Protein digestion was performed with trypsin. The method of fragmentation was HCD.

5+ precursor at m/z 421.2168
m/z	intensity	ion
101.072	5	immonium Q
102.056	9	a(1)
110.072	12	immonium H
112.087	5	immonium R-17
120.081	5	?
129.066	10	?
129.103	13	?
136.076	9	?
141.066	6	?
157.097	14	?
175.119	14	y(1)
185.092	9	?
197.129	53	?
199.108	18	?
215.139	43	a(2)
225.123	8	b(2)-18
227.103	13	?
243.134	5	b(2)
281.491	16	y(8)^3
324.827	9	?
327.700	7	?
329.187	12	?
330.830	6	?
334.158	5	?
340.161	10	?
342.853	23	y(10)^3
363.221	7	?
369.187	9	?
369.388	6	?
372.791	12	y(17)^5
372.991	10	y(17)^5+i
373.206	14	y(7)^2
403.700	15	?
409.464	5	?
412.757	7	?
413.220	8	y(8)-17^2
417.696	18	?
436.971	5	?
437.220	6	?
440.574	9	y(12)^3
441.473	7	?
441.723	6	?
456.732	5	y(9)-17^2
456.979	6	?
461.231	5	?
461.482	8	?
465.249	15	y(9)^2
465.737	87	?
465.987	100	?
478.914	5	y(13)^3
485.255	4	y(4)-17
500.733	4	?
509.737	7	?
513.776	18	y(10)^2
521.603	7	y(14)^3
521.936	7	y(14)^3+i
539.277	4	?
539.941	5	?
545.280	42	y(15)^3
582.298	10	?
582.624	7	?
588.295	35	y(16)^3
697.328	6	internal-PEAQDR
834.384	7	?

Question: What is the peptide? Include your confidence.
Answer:
1. ELPEAQDRHPSPSGVGNRR (0.99)